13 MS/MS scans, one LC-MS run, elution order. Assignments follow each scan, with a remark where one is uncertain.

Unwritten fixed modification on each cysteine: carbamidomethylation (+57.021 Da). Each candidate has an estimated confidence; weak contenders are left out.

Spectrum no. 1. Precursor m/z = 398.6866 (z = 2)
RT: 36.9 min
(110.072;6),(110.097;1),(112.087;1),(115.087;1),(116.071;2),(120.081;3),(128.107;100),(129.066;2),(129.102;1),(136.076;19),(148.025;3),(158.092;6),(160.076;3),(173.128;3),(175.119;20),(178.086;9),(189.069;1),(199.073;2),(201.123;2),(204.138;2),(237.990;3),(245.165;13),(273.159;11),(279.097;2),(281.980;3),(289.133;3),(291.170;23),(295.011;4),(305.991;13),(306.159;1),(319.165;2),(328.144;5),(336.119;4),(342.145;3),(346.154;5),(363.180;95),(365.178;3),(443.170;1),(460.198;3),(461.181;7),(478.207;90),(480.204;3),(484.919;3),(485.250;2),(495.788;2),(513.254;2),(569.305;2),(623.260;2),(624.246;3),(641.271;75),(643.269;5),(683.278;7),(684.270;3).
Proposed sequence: [+42.0106]-LYDGMR
Confidence in the match: almost certain
Annotation: 112.087 R-17 immonium, 128.107 a1, 136.076 Y immonium, 158.092 y1-17, 175.119 y1, 189.069 int. GM, 279.097 int. YD, 289.133 y2-17, 291.170 a2, 306.159 y2, 319.165 b2, 336.119 int. YDG, 346.154 y3-17, 363.180 y3, 460.198 y4-18, 461.181 y4-17, 478.207 y4, 623.260 y5-18, 624.246 y5-17, 641.271 y5

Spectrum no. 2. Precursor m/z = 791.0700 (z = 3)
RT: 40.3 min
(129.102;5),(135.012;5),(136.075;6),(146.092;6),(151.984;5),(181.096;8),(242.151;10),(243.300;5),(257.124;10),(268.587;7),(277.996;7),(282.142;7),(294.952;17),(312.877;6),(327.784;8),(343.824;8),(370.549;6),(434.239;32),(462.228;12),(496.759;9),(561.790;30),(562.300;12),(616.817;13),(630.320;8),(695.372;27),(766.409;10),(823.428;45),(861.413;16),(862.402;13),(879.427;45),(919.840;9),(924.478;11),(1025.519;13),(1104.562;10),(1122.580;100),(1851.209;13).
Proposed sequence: QPGPVTNGQLQQPTTGAASGGYIK selected as M+1
Confidence in the match: about even
Could also be: QPGPVTNGQLQQ[+0.9840]PTTGAASGGYIK [less likely]; QPGPVTNGQLQ[+0.9840]QPTTGAASGGYIK [less likely]
Annotation for the first candidate: 129.102 y1-18, 136.075 Y immonium, 242.151 int. QL, 257.124 int. QQ, 462.228 b5-17, 561.790 y12^2, 562.300 b6-18, 616.817 y13-18^2, 695.372 y7, 766.409 y8, 823.428 y9, 861.413 b9-18, 862.402 b9-17, 879.427 b9, 924.478 y10, 1025.519 y11, 1104.562 y12-18, 1122.580 y12

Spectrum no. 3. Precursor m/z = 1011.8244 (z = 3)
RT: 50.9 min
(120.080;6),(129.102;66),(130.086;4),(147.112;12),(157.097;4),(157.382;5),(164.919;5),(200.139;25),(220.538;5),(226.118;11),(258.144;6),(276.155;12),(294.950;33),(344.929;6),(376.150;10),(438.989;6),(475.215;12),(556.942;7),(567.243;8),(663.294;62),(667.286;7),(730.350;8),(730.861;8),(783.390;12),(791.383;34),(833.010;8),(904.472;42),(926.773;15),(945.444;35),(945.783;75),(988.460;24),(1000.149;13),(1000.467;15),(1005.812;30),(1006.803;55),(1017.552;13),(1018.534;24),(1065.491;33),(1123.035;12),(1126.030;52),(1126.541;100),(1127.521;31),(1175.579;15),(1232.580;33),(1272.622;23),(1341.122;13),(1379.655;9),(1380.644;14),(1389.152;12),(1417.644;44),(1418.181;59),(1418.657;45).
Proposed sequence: AKGPSENVSQEQFTASMSHLLKGNSEEK
Confidence in the match: highly likely
Annotation: 120.080 b3-18^2, 129.102 y1-18, 130.086 y1-17, 147.112 y1, 200.139 b2, 258.144 y2-18, 276.155 y2, 663.294 y6, 730.350 y13^2, 783.390 b8, 791.383 y7, 904.472 y8, 945.444 y17-17^2, 1005.812 precursor-18^3, 1017.552 y9, 1065.491 b20^2, 1126.030 y20^2, 1126.541 y20^2+i, 1127.521 b11, 1175.579 y21^2, 1232.580 y22^2, 1379.655 b26^2, 1380.644 y25-17^2, 1389.152 y25^2, 1417.644 y26^2

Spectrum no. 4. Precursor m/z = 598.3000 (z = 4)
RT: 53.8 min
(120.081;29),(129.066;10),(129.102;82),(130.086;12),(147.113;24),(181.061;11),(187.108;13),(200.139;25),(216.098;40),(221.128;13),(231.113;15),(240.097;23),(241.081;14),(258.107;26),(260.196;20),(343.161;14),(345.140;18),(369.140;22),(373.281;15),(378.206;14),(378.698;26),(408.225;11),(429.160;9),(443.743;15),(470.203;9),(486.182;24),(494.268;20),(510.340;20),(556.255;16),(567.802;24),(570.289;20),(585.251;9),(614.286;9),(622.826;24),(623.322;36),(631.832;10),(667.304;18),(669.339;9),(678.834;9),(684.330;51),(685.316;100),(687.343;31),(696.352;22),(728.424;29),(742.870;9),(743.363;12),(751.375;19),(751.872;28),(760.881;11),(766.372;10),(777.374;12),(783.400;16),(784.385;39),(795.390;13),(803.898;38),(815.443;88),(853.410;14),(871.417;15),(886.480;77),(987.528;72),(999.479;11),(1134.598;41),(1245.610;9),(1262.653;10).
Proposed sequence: AKGPSEN[+0.9840]VSQEQFTASMSHLLK
Confidence in the match: highly likely
Annotation: 120.081 b3-18^2, 129.102 y1-18, 130.086 y1-17, 147.113 y1, 187.108 int. VS, 200.139 b2, 216.098 int. SQ, 221.128 b5^2, 240.097 int. QE-18, 258.107 int. QE, 260.196 y2, 343.161 b7^2, 345.140 int. SQE, 373.281 y3, 408.225 y7^2, 429.160 int. PSEN[+0.9840], 443.743 y8^2, 494.268 y9^2, 510.340 y4, 567.802 y10^2, 570.289 b6, 622.826 y11-18^2, 623.322 y11-17^2, 631.832 y11^2, 667.304 b7-18, 685.316 b7, 687.343 y12-18^2, 696.352 y12^2, 751.375 y13-18^2, 751.872 y13-17^2, 766.372 b8-18, 784.385 b8, 795.390 y14-17^2, 803.898 y14^2, 815.443 y7, 853.410 b9-18, 871.417 b9, 886.480 y8, 987.528 y9, 999.479 b10, 1134.598 y10, 1262.653 y11

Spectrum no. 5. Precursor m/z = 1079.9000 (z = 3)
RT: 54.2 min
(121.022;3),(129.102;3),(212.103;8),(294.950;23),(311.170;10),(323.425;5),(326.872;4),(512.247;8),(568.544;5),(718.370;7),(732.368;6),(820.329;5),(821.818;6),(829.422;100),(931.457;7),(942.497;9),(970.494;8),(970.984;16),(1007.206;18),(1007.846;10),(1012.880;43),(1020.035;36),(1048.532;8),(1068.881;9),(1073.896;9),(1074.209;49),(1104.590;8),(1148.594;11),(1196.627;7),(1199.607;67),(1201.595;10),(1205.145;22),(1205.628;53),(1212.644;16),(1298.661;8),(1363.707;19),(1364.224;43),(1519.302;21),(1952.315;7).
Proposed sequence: NSPNVSSKSFSLKALQNHVGEALPPEMVTR
Confidence in the match: highly likely
Annotation: 212.103 int. PN, 311.170 int. PNV, 512.247 b5, 718.370 y13^2, 732.368 y6, 829.422 y7, 942.497 y8, 970.494 b18^2, 1020.035 b19^2, 1048.532 b20^2, 1073.896 precursor-18^3, 1074.209 precursor-17^3, 1148.594 b22^2, 1196.627 b23-17^2, 1199.607 y11, 1205.145 b23^2, 1212.644 y22^2, 1298.661 y12, 1363.707 y25^2

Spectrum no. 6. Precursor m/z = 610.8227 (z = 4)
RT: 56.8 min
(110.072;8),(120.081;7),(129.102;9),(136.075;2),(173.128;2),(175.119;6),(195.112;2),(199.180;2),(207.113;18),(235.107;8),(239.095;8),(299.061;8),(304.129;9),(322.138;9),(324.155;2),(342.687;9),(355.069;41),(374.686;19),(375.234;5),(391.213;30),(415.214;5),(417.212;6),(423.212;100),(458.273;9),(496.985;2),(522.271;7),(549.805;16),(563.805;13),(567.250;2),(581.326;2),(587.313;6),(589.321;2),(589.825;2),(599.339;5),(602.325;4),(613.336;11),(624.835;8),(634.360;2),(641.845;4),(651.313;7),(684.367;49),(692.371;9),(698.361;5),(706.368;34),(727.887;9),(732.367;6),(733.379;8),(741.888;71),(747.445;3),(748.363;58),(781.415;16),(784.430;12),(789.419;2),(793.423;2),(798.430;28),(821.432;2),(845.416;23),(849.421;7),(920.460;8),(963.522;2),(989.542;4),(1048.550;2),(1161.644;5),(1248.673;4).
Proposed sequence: SFSLKALQNHVGEALPPEM[+15.9949]VTR
Confidence in the match: almost certain
Annotation: 110.072 H immonium, 120.081 F immonium, 175.119 y1, 195.112 int. PP, 207.113 a2, 235.107 b2, 304.129 b3-18, 322.138 b3, 324.155 int. PPE, 342.687 y6-64^2, 374.686 y6^2, 375.234 y3, 391.213 y7-64^2, 417.212 b4-18, 423.212 y7^2, 458.273 y4-64, 522.271 y4, 563.805 b10^2, 587.313 y5-64, 613.336 b11^2, 634.360 b6, 641.845 b12^2, 651.313 y5, 684.367 y6-64, 706.368 b13^2, 733.379 b14-17^2, 741.888 b14^2, 747.445 b7, 748.363 y6, 781.415 y7-64, 789.419 b15-18^2, 798.430 b15^2, 845.416 y7, 989.542 b9

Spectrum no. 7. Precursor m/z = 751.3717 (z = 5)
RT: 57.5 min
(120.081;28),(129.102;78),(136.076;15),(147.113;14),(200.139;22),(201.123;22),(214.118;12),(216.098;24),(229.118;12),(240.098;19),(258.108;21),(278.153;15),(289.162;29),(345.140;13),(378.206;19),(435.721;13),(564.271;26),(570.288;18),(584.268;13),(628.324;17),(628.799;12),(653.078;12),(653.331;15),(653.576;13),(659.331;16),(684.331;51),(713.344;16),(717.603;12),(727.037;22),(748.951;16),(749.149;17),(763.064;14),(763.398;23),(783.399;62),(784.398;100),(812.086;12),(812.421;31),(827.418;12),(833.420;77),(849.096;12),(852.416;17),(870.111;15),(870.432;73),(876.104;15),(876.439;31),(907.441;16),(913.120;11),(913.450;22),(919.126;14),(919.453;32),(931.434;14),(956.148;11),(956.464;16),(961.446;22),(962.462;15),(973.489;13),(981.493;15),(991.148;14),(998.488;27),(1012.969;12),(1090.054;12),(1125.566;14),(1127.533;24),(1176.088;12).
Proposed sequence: AKGPSENVSQEQFTASMSHLLKGNSEEKSLM[+15.9949]IMK
Confidence in the match: more likely than not
Could also be: AKGPSENVSQEQFTASM[+15.9949]SHLLKGNSEEKSLMIMK [less likely]
Annotation for the first candidate: 120.081 b3-18^2, 129.102 y1-18, 147.113 y1, 200.139 b2, 201.123 int. SL, 214.118 int. NV, 216.098 int. SQ, 240.098 int. QE-18, 258.108 int. QE, 278.153 y2, 345.140 int. SQE, 435.721 b9^2, 564.271 b11^2, 570.288 b6, 684.331 b7, 727.037 y19^3, 783.399 b8, 784.398 y21^3, 812.421 y14^2, 833.420 y22^3, 852.416 b9-18, 870.432 b9, 876.104 y23^3, 876.439 y23^3+i, 919.126 y24^3, 919.453 y24^3+i, 998.488 b10, 1090.054 y19^2, 1125.566 y20^2, 1127.533 b11, 1176.088 y21^2

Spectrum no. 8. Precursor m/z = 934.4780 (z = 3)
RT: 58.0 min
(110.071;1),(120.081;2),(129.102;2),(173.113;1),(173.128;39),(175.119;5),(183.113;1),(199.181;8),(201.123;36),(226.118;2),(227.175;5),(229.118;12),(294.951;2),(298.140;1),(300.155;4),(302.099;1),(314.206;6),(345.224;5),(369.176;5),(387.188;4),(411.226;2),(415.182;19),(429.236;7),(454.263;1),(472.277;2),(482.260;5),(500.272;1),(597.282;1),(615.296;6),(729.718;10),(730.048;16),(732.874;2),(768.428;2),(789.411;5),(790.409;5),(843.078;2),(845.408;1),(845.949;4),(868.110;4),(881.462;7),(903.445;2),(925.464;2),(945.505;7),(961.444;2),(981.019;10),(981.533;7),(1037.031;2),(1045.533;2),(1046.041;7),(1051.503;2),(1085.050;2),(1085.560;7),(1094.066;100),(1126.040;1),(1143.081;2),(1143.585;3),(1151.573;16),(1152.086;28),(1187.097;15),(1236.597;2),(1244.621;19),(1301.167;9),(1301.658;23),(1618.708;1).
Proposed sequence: SILDADPEAQALLEISGHSRHSEGLR
Confidence in the match: almost certain
Annotation: 110.071 H immonium, 173.113 y3^2, 173.128 a2, 175.119 y1, 183.113 b2-18, 199.181 int. IL-28, 201.123 b2, 227.175 int. IL, 229.118 int. LD, 298.140 int. PEA, 300.155 int. LDA, 302.099 int. DAD, 314.206 b3, 345.224 y3, 387.188 int. EISG, 411.226 b4-18, 415.182 int. LDAD, 429.236 b4, 472.277 a5, 482.260 b5-18, 500.272 b5, 597.282 b6-18, 615.296 b6, 732.874 y13^2, 789.411 y14^2, 845.949 y15^2, 881.462 y16^2, 945.505 y17^2, 981.019 y18^2, 1037.031 y19-17^2, 1045.533 y19^2, 1085.050 y20-18^2, 1085.560 y20-17^2, 1094.066 y20^2, 1143.081 y21-17^2, 1143.585 y21-17^2+i, 1151.573 y21^2, 1187.097 y22^2, 1244.621 y23^2, 1301.167 y24^2, 1301.658 y24^2+i

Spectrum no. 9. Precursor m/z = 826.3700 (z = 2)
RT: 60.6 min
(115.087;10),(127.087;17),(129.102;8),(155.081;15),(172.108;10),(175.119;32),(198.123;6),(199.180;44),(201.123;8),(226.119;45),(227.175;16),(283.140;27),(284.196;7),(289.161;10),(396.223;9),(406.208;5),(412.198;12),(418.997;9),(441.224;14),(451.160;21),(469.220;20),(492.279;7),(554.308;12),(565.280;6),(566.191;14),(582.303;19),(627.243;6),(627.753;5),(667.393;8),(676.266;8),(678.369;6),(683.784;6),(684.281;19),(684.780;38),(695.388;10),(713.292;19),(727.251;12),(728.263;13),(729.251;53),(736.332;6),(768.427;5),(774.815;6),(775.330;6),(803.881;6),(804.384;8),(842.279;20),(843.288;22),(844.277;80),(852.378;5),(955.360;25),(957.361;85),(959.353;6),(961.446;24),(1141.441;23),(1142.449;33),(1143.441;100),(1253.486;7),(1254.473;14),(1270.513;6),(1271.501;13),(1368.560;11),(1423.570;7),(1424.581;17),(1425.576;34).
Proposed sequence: LLGPQ[+0.9840]WLDYDCDR
Confidence in the match: highly likely
Annotation: 175.119 y1, 199.180 a2, 227.175 b2, 284.196 b3, 492.279 b5-18, 627.243 y9-18^2, 676.266 y10-17^2, 678.369 b6-18, 684.780 y10^2, 713.292 y11^2, 728.263 y5, 843.288 y6, 1142.449 y8, 1253.486 y9-18, 1254.473 y9-17, 1271.501 y9, 1368.560 y10, 1425.576 y11

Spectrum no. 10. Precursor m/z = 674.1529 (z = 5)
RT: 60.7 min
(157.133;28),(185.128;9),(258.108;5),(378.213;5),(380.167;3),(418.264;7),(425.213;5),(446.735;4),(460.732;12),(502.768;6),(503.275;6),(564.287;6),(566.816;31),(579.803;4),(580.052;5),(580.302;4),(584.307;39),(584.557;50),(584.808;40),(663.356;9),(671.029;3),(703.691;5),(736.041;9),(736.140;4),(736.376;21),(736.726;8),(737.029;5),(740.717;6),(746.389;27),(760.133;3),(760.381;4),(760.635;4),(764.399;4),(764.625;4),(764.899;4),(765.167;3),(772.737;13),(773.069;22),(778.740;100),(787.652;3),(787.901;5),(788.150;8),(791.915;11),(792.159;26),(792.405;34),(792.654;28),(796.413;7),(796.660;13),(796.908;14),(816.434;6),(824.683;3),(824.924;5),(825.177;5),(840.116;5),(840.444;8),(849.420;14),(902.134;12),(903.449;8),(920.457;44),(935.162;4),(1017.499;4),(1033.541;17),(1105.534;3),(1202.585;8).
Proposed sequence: ALQNHVGEALPPEMVTRLYDGMRRVDLTGK
Confidence in the match: highly likely
Annotation: 157.133 a2, 185.128 b2, 258.108 int. GEA, 378.213 y10^3, 380.167 int. QNH, 418.264 y4, 425.213 b8^2, 460.732 b9^2, 564.287 b5, 566.816 y10^2, 663.356 b6, 671.029 y17^3, 746.389 y19^3, 778.740 y20^3, 816.434 y21^3, 840.116 y22^3, 840.444 y22^3+i, 849.420 b8, 902.134 y24^3, 920.457 b9, 935.162 y25^3, 1033.541 b10

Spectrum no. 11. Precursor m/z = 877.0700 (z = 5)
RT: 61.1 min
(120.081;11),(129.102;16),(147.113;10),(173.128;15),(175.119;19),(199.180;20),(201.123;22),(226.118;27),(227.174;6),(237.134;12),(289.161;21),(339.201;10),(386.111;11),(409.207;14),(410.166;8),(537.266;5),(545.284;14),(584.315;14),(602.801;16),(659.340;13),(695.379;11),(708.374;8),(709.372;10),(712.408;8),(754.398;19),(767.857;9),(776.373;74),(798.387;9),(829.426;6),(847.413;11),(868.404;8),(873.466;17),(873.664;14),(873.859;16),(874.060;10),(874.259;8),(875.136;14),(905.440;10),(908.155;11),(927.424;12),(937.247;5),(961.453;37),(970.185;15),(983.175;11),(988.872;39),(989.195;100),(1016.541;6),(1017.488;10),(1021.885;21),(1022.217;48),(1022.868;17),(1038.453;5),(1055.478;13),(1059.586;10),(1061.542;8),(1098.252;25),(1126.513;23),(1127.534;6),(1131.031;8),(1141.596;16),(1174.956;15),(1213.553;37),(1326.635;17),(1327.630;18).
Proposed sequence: AREVQKFTEDLVGSVVHVLSHRQELRGWTGKEAPGPNPR selected as M+1
Confidence in the match: about even
Annotation: 120.081 F immonium, 175.119 y1, 545.284 b9^2, 584.315 b5, 602.801 b10^2, 659.340 b11^2, 695.379 b6-17, 708.374 y7, 709.372 y7+i, 712.408 b6, 873.466 precursor-17^5, 873.664 precursor-17^5+i, 873.859 precursor-17^5+2i, 874.060 precursor-17^5+3i, 988.872 y27^3, 1016.541 y18-17^2, 1021.885 y28^3, 1022.217 y28^3+i, 1059.586 y29^3

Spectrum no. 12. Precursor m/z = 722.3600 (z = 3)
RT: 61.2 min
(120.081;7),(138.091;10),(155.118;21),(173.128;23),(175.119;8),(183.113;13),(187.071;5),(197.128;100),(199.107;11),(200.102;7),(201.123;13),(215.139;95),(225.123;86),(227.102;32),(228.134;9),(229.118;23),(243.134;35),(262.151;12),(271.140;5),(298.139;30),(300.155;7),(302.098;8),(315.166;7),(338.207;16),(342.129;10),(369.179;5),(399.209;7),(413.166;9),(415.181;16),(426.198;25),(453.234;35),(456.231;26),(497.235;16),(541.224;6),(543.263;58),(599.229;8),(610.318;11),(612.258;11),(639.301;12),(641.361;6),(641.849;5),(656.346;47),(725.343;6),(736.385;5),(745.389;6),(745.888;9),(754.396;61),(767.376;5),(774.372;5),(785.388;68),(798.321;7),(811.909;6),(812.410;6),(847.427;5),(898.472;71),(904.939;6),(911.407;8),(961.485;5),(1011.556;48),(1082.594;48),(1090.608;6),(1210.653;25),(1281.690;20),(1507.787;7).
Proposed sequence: [+43.0058]-SILDADPEAQALLEISGHSR
Confidence in the match: highly likely
Annotation: 173.128 int. IS-28, 175.119 y1, 183.113 int. IS-18, 187.071 int. DA, 199.107 int. PE-28, 200.102 int. AQ, 201.123 int. IS, 215.139 int. LE-28, 225.123 int. LE-18, 227.102 int. PE, 229.118 int. LD, 243.134 int. LE, 262.151 y2, 271.140 int. AQA, 298.139 int. PEA, 300.155 int. LDA, 302.098 int. DAD, 342.129 int. DPE, 399.209 y3, 413.166 int. ADPE, 415.181 int. LDAD, 426.198 int. PEAQ, 456.231 y4, 497.235 int. PEAQA, 543.263 y5, 610.318 int. PEAQAL, 656.346 y6, 745.389 y14-18^2, 745.888 y14-17^2, 754.396 y14^2, 767.376 y7-18, 785.388 y7, 811.909 y15^2, 812.410 y15^2+i, 847.427 y16^2, 898.472 y8, 904.939 y17^2, 961.485 y18^2, 1011.556 y9, 1082.594 y10, 1210.653 y11, 1281.690 y12, 1507.787 y14

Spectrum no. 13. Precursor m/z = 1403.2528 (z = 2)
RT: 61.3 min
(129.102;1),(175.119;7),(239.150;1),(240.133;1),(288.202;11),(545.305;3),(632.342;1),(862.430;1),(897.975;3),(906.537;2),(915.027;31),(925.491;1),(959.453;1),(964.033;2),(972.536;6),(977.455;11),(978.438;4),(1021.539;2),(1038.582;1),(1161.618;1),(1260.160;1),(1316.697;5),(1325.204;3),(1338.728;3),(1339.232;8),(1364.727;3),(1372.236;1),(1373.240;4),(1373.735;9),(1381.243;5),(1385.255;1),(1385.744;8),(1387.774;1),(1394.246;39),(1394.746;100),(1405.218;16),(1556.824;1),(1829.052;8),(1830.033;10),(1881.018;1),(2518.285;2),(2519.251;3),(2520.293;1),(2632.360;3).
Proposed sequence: EVQKFTEDLVGSVVHVLSHRQELR
Confidence in the match: highly likely
Annotation: 175.119 y1, 288.202 y2, 545.305 y4, 632.342 b5, 862.430 b7, 915.027 y16^2, 925.491 y7, 959.453 b8-18, 964.033 y17-17^2, 972.536 y17^2, 977.455 b8, 1021.539 y8-17, 1038.582 y8, 1338.728 y23^2, 1339.232 y23^2+i, 1394.246 precursor-18^2, 1394.746 precursor-17^2, 1829.052 y16, 1881.018 b17, 2518.285 b22

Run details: The sample was sourced from Homo sapiens. The proteins underwent trypsin digestion. How were the ions fragmented? By HCD.